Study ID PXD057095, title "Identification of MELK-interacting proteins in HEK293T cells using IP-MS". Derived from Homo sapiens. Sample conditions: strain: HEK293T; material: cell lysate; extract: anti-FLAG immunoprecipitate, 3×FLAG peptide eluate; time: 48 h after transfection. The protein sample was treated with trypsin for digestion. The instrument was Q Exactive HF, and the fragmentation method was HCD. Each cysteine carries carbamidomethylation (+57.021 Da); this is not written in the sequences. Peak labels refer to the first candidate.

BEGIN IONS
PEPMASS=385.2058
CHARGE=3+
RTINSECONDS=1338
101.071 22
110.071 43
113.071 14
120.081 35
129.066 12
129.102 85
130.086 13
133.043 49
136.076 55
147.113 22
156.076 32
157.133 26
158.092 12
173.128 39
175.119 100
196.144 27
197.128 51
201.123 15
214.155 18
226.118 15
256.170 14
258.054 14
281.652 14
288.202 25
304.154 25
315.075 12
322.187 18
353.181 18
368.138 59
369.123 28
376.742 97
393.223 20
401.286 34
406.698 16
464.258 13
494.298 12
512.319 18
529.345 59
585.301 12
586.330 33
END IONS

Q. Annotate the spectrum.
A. 175.119 -> y1; 322.187 -> y2; 393.223 -> y3; 464.258 -> y4; 197.128 -> b2; 281.652 -> b5 2+; 158.092 -> y1-NH3; 101.071 -> imm Q; 110.071 -> imm H; 120.081 -> imm F

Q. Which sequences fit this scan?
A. PVHLDQAAFR, probable